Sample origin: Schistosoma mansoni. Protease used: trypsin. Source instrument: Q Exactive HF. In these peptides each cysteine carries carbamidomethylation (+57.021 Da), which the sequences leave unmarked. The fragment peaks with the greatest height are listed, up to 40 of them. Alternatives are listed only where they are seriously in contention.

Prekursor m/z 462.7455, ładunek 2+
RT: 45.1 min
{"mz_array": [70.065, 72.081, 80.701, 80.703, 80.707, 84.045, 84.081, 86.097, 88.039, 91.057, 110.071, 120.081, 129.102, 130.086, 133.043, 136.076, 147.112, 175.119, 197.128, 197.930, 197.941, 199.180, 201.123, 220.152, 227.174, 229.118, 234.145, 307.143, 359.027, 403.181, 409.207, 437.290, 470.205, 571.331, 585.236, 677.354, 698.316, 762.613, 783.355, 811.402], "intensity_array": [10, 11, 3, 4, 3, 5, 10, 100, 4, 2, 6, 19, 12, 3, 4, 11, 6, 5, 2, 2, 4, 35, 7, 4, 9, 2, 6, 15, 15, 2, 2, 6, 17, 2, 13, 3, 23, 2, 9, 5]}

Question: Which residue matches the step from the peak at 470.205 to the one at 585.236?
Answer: The gap equals 115.031 and corresponds to aspartate (D), which has a residue mass of 115.027.

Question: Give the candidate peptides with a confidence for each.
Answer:
* LLLDYCK	99%

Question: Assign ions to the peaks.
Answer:
147.112  y(1)
307.143  y(2)
470.205  y(3)
585.236  y(4)
698.316  y(5)
811.402  y(6)
227.174  b(2)
129.102  y(1)-H2O
130.086  y(1)-NH3
199.180  a(2)
201.123  LD-CO internal
229.118  LD internal
84.081  imm. K-NH3
86.097  imm. L/I
88.039  imm. D
133.043  imm. C(cam)
136.076  imm. Y